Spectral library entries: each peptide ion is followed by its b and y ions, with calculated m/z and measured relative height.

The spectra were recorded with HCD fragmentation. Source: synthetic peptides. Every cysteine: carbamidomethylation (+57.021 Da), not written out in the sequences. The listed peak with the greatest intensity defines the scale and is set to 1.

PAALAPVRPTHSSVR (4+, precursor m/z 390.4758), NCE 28
> 169.097 0.13 (b2)
> 175.119 0.04 (y1)
> 224.629 0.01 (y4++)
> 240.134 0.08 (b3)
> 274.187 0.02 (y2)
> 293.159 0.02 (y5++)
> 353.218 0.06 (b4)
> 361.219 0.08 (y3)
> 371.217 0.04 (b11+++)
> 379.216 0.29 (y10+++)
> 388.742 0.01 (b8++)
> 392.209 0.01 (y7++)
> 400.228 0.01 (b12+++)
> 402.895 0.12 (y11+++)
> 424.255 0.04 (b5)
> 440.590 0.03 (y12+++)
> 448.251 0.25 (y4)
> 464.269 0.04 (y13+++)
> 470.260 0.02 (y8++)
> 487.793 0.05 (b10++)
> 487.948 0.02 (y14+++)
> 519.794 0.05 (y9++)
> 556.322 0.01 (b11++)
> 568.320 1.00 (y10++)
> 585.310 0.01 (y5)
> 603.839 0.69 (y11++)
> 660.381 0.28 (y12++)
> 695.899 0.05 (y13++)
> 731.418 0.01 (y14++)
> 783.411 0.02 (y7)

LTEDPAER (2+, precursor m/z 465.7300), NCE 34
> 175.119 0.08 (y1)
> 215.139 0.09 (b2)
> 236.629 0.05 (y4++)
> 294.143 0.01 (y5++)
> 304.162 0.01 (y2)
> 344.182 0.01 (b3)
> 375.199 0.02 (y3)
> 409.188 0.01 (y7++)
> 459.209 0.01 (b4)
> 472.251 1.00 (y4)
> 587.278 0.12 (y5)
> 716.321 0.21 (y6)
> 817.369 0.18 (y7)

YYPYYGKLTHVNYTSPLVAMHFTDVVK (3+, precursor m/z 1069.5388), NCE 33
> 147.113 0.66 (y1)
> 246.181 0.42 (y2)
> 327.134 0.78 (b2)
> 345.250 0.31 (y3)
> 424.187 0.66 (b3)
> 460.277 0.24 (y4)
> 524.268 0.21 (y9++)
> 561.324 0.43 (y5)
> 678.871 0.48 (y12++)
> 708.393 0.42 (y6)
> 722.387 0.50 (y13++)
> 845.452 0.95 (y7)
> 976.492 0.58 (y8)
> 1029.527 0.22 (y18++)
> 1047.529 1.00 (y9)
> 1048.514 0.43 (b8)
> 1146.598 0.46 (y10)
> 1356.734 1.00 (y12)
> 1443.766 0.42 (y13)
> 1544.814 0.27 (y14)

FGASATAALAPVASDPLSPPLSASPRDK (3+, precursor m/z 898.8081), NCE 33
> 147.113 0.09 (y1)
> 205.097 0.33 (b2)
> 276.134 0.20 (b3)
> 337.185 0.05 (y6++)
> 363.166 0.10 (b4)
> 434.203 0.07 (b5)
> 485.769 0.16 (y9++)
> 515.294 0.18 (y4)
> 534.296 0.91 (y10++)
> 577.812 0.12 (y11++)
> 602.326 0.15 (y5)
> 606.288 0.07 (b7)
> 673.363 0.09 (y6)
> 677.325 0.10 (b8)
> 682.880 0.16 (y13++)
> 760.395 0.21 (y7)
> 790.409 0.09 (b9)
> 819.428 0.07 (y16++)
> 861.446 0.17 (b10)
> 873.479 0.08 (y8)
> 917.489 0.37 (y18++)
> 953.007 0.16 (y19++)
> 970.532 0.32 (y9)
> 1009.549 0.06 (y20++)
> 1057.568 0.04 (b12)
> 1067.584 1.00 (y10)
> 1080.587 0.05 (y22++)
> 1131.110 0.08 (y23++)
> 1154.616 0.27 (y11)
> 1267.700 0.06 (y12)
> 1330.664 0.05 (b15)
> 1364.753 0.58 (y13)
> 1479.780 0.05 (y14)
> 1566.812 0.10 (y15)
> 1833.970 0.11 (y18)

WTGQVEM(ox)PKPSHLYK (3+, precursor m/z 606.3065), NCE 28
> 147.113 0.06 (y1)
> 288.134 0.16 (b2)
> 310.176 0.11 (y2)
> 345.156 0.02 (b3)
> 372.706 0.01 (y6++)
> 423.260 0.02 (y3)
> 485.279 0.03 (y8++)
> 558.797 0.07 (y9++)
> 623.318 0.18 (y10++)
> 647.351 0.01 (y5)
> 672.853 0.22 (y11++)
> 736.882 0.10 (y12++)
> 744.404 0.13 (y6)
> 765.393 1.00 (y13++)
> 815.917 0.58 (y14++)
> 835.903 0.11 (b14++)
> 969.552 0.11 (y8)
> 1116.587 0.01 (y9)
> 1245.630 0.02 (y10)

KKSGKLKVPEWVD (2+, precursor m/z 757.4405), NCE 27
> 257.197 0.09 (b2)
> 419.193 0.08 (y3)
> 529.346 0.08 (b5)
> 641.388 0.52 (b11++)
> 642.430 0.08 (b6)
> 645.288 0.50 (y5)
> 690.922 1.00 (b12++)
> 693.393 0.10 (y12++)
> 744.356 0.08 (y6)
> 770.525 0.08 (b7)
> 869.593 0.52 (b8)
> 985.535 0.12 (y8)
> 1095.688 0.07 (b10)
> 1257.684 0.19 (y11)

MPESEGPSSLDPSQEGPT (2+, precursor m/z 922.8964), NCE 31
> 120.066 0.01 (y1)
> 217.118 1.00 (y2)
> 229.101 0.02 (b2)
> 274.140 0.36 (y3)
> 358.143 0.07 (b3)
> 403.182 0.10 (y4)
> 445.175 0.04 (b4)
> 531.241 0.06 (y5)
> 574.218 0.12 (b5)
> 618.273 0.02 (y6)
> 631.239 0.09 (b6)
> 715.326 0.43 (y7)
> 728.292 0.01 (b7)
> 815.324 0.07 (b8)
> 830.353 0.08 (y8)
> 902.356 0.07 (b9)
> 1015.440 0.10 (b10)
> 1130.467 0.63 (b11)
> 1214.554 0.02 (y12)
> 1271.575 0.03 (y13)
> 1314.552 0.04 (b13)
> 1442.610 0.05 (b14)
> 1571.653 0.06 (b15)
> 1628.674 0.05 (b16)

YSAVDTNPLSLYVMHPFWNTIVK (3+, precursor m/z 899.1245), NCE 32
> 147.113 0.28 (y1)
> 246.181 0.31 (y2)
> 251.103 0.48 (b2)
> 322.140 0.36 (b3)
> 421.208 0.15 (b4)
> 767.897 0.22 (y12++)
> 867.955 0.27 (y14++)
> 924.497 0.18 (y15++)
> 973.024 0.55 (y16++)
> 1004.556 1.00 (y8)
> 1138.083 0.15 (y19++)
> 1141.615 0.49 (y9)
> 1534.787 0.30 (y12)
> 1647.872 0.16 (y13)
> 1734.904 0.16 (y14)

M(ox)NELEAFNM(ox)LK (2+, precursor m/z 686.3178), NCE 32
> 147.113 0.09 (y1)
> 260.197 0.10 (y2)
> 262.086 1.00 (b2)
> 391.128 0.94 (b3)
> 407.232 0.14 (y3)
> 504.212 0.13 (b4)
> 521.275 0.27 (y4)
> 633.255 0.04 (b5)
> 668.344 0.32 (y5)
> 704.292 0.04 (b6)
> 739.381 0.55 (y6)
> 868.423 0.62 (y7)
> 981.507 0.46 (y8)
> 1110.550 0.17 (y9)
> 1224.593 0.06 (y10)